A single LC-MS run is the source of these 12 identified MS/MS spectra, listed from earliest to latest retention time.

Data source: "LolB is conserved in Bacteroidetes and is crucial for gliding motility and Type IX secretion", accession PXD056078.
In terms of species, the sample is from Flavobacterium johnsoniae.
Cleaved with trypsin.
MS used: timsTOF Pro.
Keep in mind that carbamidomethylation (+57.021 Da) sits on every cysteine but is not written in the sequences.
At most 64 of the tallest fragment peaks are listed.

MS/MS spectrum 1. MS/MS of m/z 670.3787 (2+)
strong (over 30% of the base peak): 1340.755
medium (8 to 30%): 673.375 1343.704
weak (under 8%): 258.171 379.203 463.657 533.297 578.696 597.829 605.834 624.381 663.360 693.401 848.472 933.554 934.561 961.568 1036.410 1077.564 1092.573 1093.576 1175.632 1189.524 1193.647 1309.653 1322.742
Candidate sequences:
1. KREPISHIMTK (90%)
Protein match: CBS domain-containing protein (SAMN05444388_101878, A0A1M5HIM7)
Fragment matches:
ion	m/z
y3	379.203
y10-NH3(2+)	597.829
b5	624.381
b6-H2O	693.401
b7	848.472
b8	961.568
b10-H2O	1175.632
b10	1193.647

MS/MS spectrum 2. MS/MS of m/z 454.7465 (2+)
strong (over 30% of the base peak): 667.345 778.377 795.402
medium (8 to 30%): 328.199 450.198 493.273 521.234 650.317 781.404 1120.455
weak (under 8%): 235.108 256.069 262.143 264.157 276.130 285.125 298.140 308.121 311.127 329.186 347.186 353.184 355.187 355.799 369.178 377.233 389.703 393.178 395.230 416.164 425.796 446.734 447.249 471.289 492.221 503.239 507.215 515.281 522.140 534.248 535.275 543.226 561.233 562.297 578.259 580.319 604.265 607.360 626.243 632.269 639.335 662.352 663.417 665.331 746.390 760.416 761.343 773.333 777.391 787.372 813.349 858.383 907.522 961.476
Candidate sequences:
1. IQSSFQAK (99%)
Protein match: Type I restriction enzyme endonuclease subunit (Fjoh_4396, A5FBL4)
Fragment matches:
ion	m/z
int. SF	235.108
y3-H2O	328.199
b3	329.186
int. QSSF	450.198
y4	493.273
y5-H2O	562.297
y5	580.319
y6-NH3	650.317
y6	667.345
y7-H2O	777.391
y7-NH3	778.377
y7	795.402

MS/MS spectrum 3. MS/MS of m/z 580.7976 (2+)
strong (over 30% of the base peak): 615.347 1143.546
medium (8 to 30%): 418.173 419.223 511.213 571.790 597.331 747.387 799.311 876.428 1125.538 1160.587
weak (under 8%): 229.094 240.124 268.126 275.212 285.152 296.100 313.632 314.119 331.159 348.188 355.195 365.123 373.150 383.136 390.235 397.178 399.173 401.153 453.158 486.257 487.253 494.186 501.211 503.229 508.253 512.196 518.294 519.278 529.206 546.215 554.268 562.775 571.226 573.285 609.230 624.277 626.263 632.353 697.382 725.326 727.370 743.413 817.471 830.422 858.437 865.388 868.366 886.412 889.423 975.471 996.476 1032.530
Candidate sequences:
1. QGVEDLEDKK (99%)
Protein match: Hypothetical lipoprotein (Fjoh_2036, A5FIA1)
Fragment matches:
ion	m/z
b3-NH3	268.126
y2	275.212
b3	285.152
y3	390.235
b4-NH3	397.178
int. LEDK	486.257
y9-NH3(2+)	508.253
b5-H2O	511.213
b5-NH3	512.196
y4	519.278
precursor-H2O(2+)	571.790
y5-NH3	615.347
y5	632.353
y6	747.387
y7-H2O	858.437
b8-H2O	868.366
y7	876.428
b9-H2O	996.476
y9	1032.530

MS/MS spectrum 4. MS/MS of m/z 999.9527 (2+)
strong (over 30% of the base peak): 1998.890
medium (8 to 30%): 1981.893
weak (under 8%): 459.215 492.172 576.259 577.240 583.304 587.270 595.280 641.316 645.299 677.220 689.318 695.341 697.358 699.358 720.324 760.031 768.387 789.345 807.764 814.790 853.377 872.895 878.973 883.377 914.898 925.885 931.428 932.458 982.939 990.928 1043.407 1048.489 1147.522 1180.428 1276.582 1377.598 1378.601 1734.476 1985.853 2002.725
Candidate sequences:
1. GLSNSYTETDYAGGSYSVK (90%)
Protein match: SprB (sprB, A1E5U5)
Fragment matches:
ion	m/z
b5	459.215
y5	583.304
y13(2+)	689.318
y7	697.358
y8	768.387
y17(2+)	914.898
precursor-H2O(2+)	990.928
y11	1147.522
y12	1276.582
y13	1377.598
y13 isotope	1378.601
precursor	1998.890

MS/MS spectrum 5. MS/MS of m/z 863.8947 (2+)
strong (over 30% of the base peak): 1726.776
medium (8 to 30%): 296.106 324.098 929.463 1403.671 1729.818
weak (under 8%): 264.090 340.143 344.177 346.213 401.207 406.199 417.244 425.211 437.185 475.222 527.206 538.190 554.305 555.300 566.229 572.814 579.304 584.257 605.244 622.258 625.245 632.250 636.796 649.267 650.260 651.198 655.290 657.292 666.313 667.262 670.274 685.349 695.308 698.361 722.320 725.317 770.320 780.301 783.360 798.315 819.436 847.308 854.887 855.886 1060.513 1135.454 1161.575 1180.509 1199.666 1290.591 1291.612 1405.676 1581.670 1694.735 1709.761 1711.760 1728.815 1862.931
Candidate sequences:
1. CYIETMPFMHAAQK (99%)
Fragment matches:
ion	m/z
a2	296.106
b2	324.098
int. MHA	340.143
y3	346.213
int. YIE	406.199
y4	417.244
b3	437.185
int. IETM	475.222
y5	554.305
b4	566.229
y11-H2O(2+)	636.796
b5-H2O	649.267
y6	685.349
a6	770.320
b6-H2O	780.301
b6	798.315
precursor-H2O(2+)	854.887
y8	929.463
y9	1060.513
y10	1161.575
y11	1290.591
y12	1403.671
precursor	1726.776

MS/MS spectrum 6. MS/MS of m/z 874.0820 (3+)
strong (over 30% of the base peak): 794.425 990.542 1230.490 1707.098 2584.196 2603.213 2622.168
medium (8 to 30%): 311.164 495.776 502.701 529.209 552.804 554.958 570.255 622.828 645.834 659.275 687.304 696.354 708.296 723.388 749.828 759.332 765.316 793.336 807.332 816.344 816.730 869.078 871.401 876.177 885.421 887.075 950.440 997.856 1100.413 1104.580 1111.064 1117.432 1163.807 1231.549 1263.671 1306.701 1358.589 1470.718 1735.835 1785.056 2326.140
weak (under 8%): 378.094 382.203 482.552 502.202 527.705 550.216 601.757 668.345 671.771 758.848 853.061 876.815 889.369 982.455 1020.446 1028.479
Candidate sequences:
1. HIECFDNSNIQGTNPVAACVVFK (90%)
Protein match: UvrABC system protein C (uvrC, A5FM03)
Fragment matches:
ion	m/z
y9(2+)	495.776
b8(2+)	502.202
b9-H2O(2+)	550.216
y10(2+)	552.804
y12-H2O(2+)	622.828
b5	687.304
b12(2+)	708.296
y6	723.388
b13-H2O(2+)	749.828
y7	794.425
b14-NH3(2+)	807.332
y9	990.542
b9-NH3	1100.413
y10	1104.580
b9	1117.432
b11	1358.589

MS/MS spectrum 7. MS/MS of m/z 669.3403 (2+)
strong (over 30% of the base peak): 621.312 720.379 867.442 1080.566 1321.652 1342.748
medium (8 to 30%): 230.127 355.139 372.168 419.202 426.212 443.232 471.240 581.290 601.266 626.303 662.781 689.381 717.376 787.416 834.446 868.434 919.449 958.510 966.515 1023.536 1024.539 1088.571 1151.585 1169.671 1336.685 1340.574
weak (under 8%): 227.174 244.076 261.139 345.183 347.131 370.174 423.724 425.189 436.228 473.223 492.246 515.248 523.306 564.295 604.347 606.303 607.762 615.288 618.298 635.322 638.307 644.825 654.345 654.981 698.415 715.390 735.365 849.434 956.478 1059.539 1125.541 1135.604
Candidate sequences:
1. WAGGVFVGQNFR (99%)
Protein match: Uncharacterized protein (SAMN05444388_11024, A0A1M5SJK3)
Fragment matches:
ion	m/z
a2	230.127
b4	372.168
y3-NH3	419.202
y3	436.228
b5	471.240
y4	564.295
b6	618.298
y5	621.312
a7	689.381
b7	717.376
y6	720.379
y7	867.442
y8	966.515
y9	1023.536
y9 isotope	1024.539
y10	1080.566
y11	1151.585

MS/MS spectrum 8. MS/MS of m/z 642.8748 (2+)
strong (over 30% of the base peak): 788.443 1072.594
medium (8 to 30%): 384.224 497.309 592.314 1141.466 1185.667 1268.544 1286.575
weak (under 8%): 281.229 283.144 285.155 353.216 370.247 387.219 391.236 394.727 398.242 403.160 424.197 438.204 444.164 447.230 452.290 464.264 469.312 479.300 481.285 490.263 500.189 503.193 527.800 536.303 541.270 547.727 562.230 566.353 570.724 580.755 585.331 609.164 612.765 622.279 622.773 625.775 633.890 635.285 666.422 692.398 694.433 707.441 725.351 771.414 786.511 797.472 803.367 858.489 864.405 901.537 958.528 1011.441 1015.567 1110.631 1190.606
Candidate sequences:
1. VIGGGLPVGAFAAR (99%)
Protein match: Glutamate-1-semialdehyde 2,1-aminomutase (hemL, A5FIM3)
Fragment matches:
ion	m/z
int. IGGG	285.155
b5	384.224
y8(2+)	394.727
y4-NH3	447.230
y4	464.264
a6	469.312
b6-H2O	479.300
b6	497.309
y6	592.314
y8-NH3	771.414
y8	788.443
y9	901.537
y10	958.528
y11	1015.567
y12	1072.594
b13	1110.631
y13	1185.667

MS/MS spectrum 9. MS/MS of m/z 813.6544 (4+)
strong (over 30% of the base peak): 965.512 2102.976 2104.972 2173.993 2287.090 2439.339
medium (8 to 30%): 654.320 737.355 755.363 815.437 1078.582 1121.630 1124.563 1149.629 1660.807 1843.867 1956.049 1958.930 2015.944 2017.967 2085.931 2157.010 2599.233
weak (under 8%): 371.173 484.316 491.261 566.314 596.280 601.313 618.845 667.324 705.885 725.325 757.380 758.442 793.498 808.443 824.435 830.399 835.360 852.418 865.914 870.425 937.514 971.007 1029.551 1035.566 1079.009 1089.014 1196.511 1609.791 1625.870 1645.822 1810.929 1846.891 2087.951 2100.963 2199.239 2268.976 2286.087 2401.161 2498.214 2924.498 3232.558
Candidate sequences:
1. SKGFAYTPIIASGNNANVLHYIENNQQCK (90%)
Fragment matches:
ion	m/z
b5	491.261
b11-H2O(2+)	566.314
b12(2+)	618.845
b6	654.320
b7-H2O	737.355
b7	755.363
a8	824.435
y13(2+)	830.399
b8	852.418
y14(2+)	865.914
a9	937.514
b9	965.512
b10	1078.582
y19-NH3(2+)	1079.009
a11	1121.630
b11	1149.629
y16	1958.930
y17	2015.944
y18-NH3	2085.931
y18	2102.976
y19-NH3	2157.010
y19	2173.993
y20	2287.090

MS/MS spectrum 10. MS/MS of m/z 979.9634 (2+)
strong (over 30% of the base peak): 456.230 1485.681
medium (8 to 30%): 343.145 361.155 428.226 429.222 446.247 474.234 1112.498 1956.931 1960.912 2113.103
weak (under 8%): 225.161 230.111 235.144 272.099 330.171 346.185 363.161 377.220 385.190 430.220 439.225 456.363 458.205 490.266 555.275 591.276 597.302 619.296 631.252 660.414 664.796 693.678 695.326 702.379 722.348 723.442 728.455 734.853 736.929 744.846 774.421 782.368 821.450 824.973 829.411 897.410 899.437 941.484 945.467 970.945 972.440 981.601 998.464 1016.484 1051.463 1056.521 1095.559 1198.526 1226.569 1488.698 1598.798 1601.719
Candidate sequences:
1. AGMTIPYLNTDYELSDR (90%)
Protein match: Translocation and assembly module TamB C-terminal domain-containing protein (SAMN05444388_10262, A0A1M5IEC4)
Fragment matches:
ion	m/z
b4-H2O	343.145
b4	361.155
a5	446.247
b5-H2O	456.230
b5	474.234
y4	490.266
y5	619.296
y6	782.368
y7	897.410
precursor-H2O(2+)	970.945
y9	1112.498
y12	1485.681
y13	1598.798

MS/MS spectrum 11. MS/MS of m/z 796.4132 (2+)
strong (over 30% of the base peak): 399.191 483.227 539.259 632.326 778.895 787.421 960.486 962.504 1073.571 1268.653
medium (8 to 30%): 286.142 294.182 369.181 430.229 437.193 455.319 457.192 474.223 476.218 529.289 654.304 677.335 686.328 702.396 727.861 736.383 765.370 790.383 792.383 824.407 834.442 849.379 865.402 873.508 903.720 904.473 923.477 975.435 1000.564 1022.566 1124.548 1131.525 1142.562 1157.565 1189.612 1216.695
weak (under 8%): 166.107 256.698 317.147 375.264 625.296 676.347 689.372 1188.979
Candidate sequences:
1. TTTTNIGLDFSFFK (90%)
Protein match: SusC-like TonB-dependent receptor (Fjoh_2008, A5FIC5)
Fragment matches:
ion	m/z
b3-H2O	286.142
y2	294.182
int. TTN	317.147
int. TTNI	430.229
b6	632.326
y6	790.383
y8	960.486
y9	1073.571

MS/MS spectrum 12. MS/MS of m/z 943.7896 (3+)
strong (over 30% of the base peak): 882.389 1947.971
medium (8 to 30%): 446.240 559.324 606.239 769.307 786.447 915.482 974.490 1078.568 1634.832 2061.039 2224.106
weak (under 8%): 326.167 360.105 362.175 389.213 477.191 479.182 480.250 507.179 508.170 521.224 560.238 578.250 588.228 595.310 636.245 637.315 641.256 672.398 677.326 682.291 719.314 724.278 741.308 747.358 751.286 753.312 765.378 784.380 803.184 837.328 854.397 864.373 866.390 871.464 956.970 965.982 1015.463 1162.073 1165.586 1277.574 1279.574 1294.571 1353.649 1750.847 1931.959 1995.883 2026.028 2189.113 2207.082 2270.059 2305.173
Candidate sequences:
1. EDDFVYLPTDPLASTSYENILGGNAK (99%)
Protein match: TonB-dependent Receptor Plug Domain (SAMN05444388_10978, A0A1M5S0F2)
Fragment matches:
ion	m/z
b3	360.105
y4	389.213
y5	446.240
b4	507.179
y6	559.324
a5	578.250
b5-H2O	588.228
int. PTDPLA	595.310
b5	606.239
y7	672.398
y13(2+)	677.326
a6	741.308
b6-H2O	751.286
b6	769.307
y8	786.447
a7	854.397
b7-H2O	864.373
b7	882.389
y9	915.482
y19-NH3(2+)	965.982
y19(2+)	974.490
y10	1078.568
y22(2+)	1162.073
y11	1165.586
y13	1353.649
y16	1634.832
y19	1947.971
y20	2061.039
y21-NH3	2207.082
y21	2224.106
y22-H2O	2305.173